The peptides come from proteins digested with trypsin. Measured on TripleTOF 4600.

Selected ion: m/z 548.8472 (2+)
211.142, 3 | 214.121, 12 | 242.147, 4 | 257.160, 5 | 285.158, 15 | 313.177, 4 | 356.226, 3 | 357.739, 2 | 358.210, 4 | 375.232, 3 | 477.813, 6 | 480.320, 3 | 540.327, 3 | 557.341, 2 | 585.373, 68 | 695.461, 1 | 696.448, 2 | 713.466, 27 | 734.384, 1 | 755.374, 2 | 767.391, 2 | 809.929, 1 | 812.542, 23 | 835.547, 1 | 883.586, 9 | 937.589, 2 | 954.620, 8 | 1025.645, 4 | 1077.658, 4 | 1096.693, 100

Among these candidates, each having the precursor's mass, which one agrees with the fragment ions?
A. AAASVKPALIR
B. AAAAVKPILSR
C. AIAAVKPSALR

AAAAVKPILSR, listed as B.

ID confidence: 99%
Annotation: 1096.693: prec, 585.373: y(5), 713.466: y(6), 812.542: y(7), 285.158: b(4), 214.121: b(3), 883.586: y(8), 954.620: y(9), 477.813: y(9)^2, 1025.645: y(10), 358.210: y(3)-17, 375.232: y(3), 540.327: prec-17^2, 696.448: y(6)-17, 937.589: y(9)-17, 695.461: y(6)-18, 835.547: b(9)